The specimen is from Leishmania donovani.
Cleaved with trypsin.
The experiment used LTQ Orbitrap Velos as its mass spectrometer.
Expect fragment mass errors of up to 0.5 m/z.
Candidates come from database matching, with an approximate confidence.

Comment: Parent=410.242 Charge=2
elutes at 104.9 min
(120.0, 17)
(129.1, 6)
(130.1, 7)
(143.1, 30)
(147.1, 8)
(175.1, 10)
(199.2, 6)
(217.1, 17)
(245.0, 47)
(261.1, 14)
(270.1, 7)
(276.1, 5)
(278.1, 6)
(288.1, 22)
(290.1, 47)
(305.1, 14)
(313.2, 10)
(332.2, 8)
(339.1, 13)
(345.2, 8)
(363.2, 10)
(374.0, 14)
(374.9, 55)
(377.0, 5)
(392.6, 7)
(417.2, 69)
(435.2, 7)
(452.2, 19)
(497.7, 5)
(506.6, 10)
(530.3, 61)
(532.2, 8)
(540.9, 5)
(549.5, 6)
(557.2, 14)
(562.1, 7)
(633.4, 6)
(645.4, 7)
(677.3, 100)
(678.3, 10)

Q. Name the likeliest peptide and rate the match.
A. {"AAFLELR": 0.99}

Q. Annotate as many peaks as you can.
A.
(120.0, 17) imm F
(129.1, 6) ?
(130.1, 7) ?
(143.1, 30) b2
(147.1, 8) ?
(175.1, 10) y1
(199.2, 6) ?
(217.1, 17) ?
(245.0, 47) ?
(261.1, 14) ?
(270.1, 7) y2-H2O
(276.1, 5) ?
(278.1, 6) ?
(288.1, 22) y2
(290.1, 47) b3
(305.1, 14) ?
(313.2, 10) ?
(332.2, 8) ?
(339.1, 13) y5^2+
(345.2, 8) ?
(363.2, 10) ?
(374.0, 14) ?
(374.9, 55) y6^2+
(377.0, 5) ?
(392.6, 7) ?
(417.2, 69) y3
(435.2, 7) ?
(452.2, 19) ?
(497.7, 5) ?
(506.6, 10) ?
(530.3, 61) y4
(532.2, 8) b5
(540.9, 5) ?
(549.5, 6) ?
(557.2, 14) ?
(562.1, 7) ?
(633.4, 6) ?
(645.4, 7) b6
(677.3, 100) y5
(678.3, 10) y5 M+1

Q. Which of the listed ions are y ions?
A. y1, y2, y3, y4, y5 and y6.